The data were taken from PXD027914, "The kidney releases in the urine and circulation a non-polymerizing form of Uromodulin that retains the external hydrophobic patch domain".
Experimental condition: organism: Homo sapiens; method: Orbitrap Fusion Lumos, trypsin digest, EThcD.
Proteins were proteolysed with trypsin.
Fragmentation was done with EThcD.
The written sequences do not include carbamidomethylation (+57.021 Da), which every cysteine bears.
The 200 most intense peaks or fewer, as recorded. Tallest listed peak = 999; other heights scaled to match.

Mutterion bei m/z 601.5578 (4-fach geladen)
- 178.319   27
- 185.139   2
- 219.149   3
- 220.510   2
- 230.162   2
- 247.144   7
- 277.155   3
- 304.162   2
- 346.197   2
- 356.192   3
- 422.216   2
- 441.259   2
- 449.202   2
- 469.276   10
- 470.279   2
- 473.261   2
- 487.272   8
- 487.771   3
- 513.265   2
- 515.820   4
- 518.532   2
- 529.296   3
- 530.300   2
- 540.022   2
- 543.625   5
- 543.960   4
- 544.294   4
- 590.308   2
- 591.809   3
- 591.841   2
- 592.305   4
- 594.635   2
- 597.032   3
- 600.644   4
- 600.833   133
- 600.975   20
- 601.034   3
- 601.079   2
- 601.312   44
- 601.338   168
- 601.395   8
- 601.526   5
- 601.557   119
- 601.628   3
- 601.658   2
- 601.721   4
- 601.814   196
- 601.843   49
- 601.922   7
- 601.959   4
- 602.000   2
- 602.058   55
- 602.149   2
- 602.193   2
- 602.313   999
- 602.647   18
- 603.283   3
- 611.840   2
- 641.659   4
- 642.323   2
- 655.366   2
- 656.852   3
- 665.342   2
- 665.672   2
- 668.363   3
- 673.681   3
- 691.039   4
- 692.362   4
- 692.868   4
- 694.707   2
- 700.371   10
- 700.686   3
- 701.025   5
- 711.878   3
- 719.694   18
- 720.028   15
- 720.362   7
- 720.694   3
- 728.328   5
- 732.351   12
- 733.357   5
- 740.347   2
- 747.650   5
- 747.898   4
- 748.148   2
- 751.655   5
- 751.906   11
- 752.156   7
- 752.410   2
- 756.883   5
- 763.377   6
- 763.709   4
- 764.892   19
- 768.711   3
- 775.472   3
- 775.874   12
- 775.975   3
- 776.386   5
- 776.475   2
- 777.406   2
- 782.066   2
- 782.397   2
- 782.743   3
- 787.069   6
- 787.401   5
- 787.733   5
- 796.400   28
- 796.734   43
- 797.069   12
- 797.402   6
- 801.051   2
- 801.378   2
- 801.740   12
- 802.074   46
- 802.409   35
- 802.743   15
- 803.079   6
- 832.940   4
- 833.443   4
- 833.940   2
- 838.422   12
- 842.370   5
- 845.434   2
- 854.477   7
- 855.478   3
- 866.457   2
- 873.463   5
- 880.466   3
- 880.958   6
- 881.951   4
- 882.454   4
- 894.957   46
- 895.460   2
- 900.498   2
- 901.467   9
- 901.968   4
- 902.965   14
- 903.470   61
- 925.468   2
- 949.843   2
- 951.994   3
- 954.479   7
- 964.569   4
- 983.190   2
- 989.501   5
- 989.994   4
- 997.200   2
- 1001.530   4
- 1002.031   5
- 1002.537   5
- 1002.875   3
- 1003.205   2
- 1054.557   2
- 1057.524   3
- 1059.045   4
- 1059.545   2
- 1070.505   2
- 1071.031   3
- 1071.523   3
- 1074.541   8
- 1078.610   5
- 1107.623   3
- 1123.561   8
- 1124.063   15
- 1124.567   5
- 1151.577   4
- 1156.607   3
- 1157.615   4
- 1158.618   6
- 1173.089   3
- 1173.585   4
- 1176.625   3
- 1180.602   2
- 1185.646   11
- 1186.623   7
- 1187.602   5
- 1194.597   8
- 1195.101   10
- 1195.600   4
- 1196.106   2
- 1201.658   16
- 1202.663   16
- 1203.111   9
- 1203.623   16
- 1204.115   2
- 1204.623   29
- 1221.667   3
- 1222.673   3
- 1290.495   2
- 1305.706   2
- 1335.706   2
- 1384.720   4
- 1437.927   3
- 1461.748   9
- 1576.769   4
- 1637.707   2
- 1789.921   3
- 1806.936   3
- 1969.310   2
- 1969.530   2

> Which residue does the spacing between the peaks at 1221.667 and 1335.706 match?
Difference 114.039, in line with asparagine (N) (residue mass 114.043).

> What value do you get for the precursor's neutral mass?
Computed: 2402.202 Da. Method: (m/z − 1.00728) × 4.

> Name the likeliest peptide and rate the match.
* VFYAGSLVRPGGNSELHTVDER (almost certain)

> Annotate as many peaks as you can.
219.149 a2 | 247.144 b2 | 304.162 y2 | 540.022 y20⁴⁺ | 601.557 precursor⁴⁺ | 603.283 z5 | 641.659 y18³⁺ | 642.323 c6 | 665.342 y19³⁺ | 665.672 y19³⁺+i | 668.363 c13²⁺ | 700.686 b20³⁺ | 701.025 b20³⁺+i | 711.878 c14²⁺ | 719.694 y20³⁺ | 720.028 y20³⁺+i | 720.362 y20³⁺+2i | 720.694 y20³⁺+3i | 740.347 z6 | 763.377 z21³⁺ | 763.709 z21³⁺+i | 768.711 y21³⁺ | 775.874 z14²⁺ | 801.740 precursor³⁺ | 832.940 c16²⁺ | 833.443 c16²⁺+i | 833.940 c16²⁺+2i | 854.477 c8 | 855.478 c8+i | 880.958 y16-H2O²⁺ | 901.467 c17²⁺ | 901.968 c17²⁺+i | 925.468 z17²⁺ | 951.994 c18²⁺ | 989.501 z19²⁺ | 989.994 z19²⁺+i | 1001.530 c19²⁺ | 1002.031 c19²⁺+i | 1002.537 c19²⁺+2i | 1059.045 c20²⁺ | 1059.545 c20²⁺+i | 1070.505 z9+H | 1071.031 z20²⁺ | 1107.623 c10 | 1123.561 c21²⁺ | 1124.063 c21²⁺+i | 1124.567 c21²⁺+2i | 1221.667 c12 | 1222.673 c12+i | 1335.706 c13